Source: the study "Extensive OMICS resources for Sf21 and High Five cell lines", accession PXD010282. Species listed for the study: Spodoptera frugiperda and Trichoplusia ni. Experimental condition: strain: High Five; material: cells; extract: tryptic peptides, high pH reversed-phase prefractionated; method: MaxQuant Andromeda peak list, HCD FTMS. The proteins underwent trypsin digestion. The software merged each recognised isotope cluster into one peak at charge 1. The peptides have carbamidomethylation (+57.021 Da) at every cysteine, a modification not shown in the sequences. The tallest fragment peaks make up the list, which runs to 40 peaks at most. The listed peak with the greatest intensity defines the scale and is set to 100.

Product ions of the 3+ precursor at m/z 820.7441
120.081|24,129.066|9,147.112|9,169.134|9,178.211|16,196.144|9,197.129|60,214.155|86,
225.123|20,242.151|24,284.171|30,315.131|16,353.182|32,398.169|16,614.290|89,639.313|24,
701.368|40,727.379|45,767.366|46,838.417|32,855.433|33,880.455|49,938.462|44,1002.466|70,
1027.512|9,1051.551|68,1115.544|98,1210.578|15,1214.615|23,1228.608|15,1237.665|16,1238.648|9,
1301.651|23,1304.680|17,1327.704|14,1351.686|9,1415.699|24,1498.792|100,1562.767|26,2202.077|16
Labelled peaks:
- imm. F, 120.08
- y1+, 147.11
- a2+, 214.16
- b2-NH3+, 225.12
- b2+, 242.15
- y2+, 284.17
- int NAE, 315.13
- b3-NH3+, 353.18
- y5+, 614.29
- b6-NH3+, 639.31
- y6+, 727.38
- b7-H2O+, 767.37
- y14++, 838.42
- y7+, 855.43
- b8-H2O+, 880.46
- y16++, 938.46
- y8+, 1002.47
- b9-H2O+, 1027.51
- y9-CH4SO+, 1051.55
- y9+, 1115.54
- y10+, 1214.62
- b11-H2O+, 1228.61
- y11+, 1301.65
- y12+, 1415.70
- y13+, 1562.77
- y19-NH3+, 2202.08
Peptide candidates:
1) QIQTNAELFNSVLM(+15.99)QLSNEHK [99%]
Chemical formula: C105H170N30O36S
Error: -0.4 ppm
Matched intensity: 74%
Backbone bonds with an ion: 14 of 20
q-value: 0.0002
Neutral mass: 2459.210 Da
Order not shown by the fragments: Q1-I2, Q3-N5, A6-E7, S17-E19